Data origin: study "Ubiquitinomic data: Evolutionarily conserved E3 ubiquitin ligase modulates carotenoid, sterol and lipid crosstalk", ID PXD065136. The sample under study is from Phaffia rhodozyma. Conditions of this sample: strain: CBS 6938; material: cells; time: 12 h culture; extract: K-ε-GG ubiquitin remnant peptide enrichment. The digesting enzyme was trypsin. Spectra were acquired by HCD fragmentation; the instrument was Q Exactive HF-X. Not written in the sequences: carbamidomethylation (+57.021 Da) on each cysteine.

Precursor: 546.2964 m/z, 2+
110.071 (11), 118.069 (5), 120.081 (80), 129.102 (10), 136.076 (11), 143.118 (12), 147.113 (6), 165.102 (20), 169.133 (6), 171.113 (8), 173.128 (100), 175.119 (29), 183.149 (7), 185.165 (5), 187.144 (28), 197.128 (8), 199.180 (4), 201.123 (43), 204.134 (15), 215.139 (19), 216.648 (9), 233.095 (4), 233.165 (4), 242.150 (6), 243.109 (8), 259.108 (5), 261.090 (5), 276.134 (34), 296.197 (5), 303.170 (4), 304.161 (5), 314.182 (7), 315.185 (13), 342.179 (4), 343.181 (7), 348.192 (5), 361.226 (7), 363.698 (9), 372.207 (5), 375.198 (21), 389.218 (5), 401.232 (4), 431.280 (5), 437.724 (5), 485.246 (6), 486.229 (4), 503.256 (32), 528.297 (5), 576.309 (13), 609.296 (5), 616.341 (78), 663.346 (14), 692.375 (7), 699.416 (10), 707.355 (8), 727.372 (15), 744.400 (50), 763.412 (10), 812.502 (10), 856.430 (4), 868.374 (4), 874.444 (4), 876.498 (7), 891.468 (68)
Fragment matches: 175.119 -> y1+, 304.161 -> y2+, 375.198 -> y3+, 503.256 -> y4+, 616.341 -> y5+, 744.400 -> y6+, 891.468 -> y7+, 201.123 -> b2+, 348.192 -> b3+, 485.246 -> y4-H2O+, 486.229 -> y4-NH3+, 727.372 -> y6-NH3+, 363.698 -> y6-H2O++, 874.444 -> y7-NH3+, 437.724 -> y7-NH3++, 173.128 -> a2+, 242.150 -> QL internal, 276.134 -> FQ internal, 389.218 -> LFQ internal, 120.081 -> F immonium
Peptide candidates: {"SLFQLQAER": "99%"}
Mods: none; Elemental formula: C48H78N14O15; Calculated monoisotopic mass: 1090.5771 Da; Matched intensity: 62%; Bonds covered: 7 of 8; Source protein: UDP-N-acetylglucosamine diphosphorylase (A0A0F7SUD9); Location: 144-152; Organism: Phaffia rhodozyma; Measured neutral mass: 1090.578 Da; Order not shown by the fragments: S1-L2